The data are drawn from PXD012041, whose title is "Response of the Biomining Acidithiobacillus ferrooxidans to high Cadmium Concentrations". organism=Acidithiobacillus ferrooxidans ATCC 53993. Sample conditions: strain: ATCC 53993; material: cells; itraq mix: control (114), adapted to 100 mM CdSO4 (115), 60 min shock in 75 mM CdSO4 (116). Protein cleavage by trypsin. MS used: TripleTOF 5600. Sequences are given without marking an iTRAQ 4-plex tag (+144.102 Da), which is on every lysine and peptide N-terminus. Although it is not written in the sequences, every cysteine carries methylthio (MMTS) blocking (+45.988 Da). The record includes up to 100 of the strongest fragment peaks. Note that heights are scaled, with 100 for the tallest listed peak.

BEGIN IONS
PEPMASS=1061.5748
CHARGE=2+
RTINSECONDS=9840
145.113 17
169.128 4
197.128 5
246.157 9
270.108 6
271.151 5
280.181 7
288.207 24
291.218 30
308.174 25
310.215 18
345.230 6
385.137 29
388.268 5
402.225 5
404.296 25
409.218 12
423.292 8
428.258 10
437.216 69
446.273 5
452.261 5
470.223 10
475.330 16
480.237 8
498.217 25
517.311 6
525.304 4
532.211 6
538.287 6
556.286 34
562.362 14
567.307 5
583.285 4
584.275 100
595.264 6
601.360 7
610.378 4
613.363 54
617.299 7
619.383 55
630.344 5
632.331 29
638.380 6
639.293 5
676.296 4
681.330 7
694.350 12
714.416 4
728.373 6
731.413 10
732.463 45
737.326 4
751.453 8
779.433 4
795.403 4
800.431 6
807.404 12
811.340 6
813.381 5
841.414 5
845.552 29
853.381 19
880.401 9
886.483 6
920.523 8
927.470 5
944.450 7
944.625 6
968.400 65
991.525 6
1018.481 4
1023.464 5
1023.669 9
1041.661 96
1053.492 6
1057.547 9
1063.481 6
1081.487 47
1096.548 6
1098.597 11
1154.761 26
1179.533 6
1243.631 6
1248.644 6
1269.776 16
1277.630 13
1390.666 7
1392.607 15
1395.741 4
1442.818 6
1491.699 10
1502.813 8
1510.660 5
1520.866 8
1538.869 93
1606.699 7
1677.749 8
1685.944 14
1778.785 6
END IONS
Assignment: YEFPGDDIPVIIGSALK
Reliability: confident
Error: -11.8 ppm | Cleavages seen: 15 of 16 | Source protein: Elongation factor Tu (tuf, A0A179BLI9) | Position in protein: 161-177 | Organism: Acidithiobacillus ferrooxidans | Observed mass: 2121.135 Da | Order taken from the database: G5-D6
Peak identities: 197.128: PV internal, 270.108: PGD internal, 280.181: a1, 291.218: y1, 308.174: b1, 404.296: y2, 409.218: a2, 423.292: IPVI internal, 437.216: b2, 475.330: y3, 498.217: PGDDI internal, 556.286: a3, 562.362: y4, 584.275: b3, 595.264: PGDDIP internal, 619.383: y5, 681.330: b4, 732.463: y6, 845.552: y7, 853.381: b6, 944.625: y8, 968.400: b7, 1023.669: y9-18, 1041.661: y9, 1053.492: a8, 1063.481: b8-18, 1081.487: b8, 1154.761: y10, 1269.776: y11, 1277.630: b10, 1390.666: b11, 1520.866: y14-18, 1538.869: y14, 1685.944: y15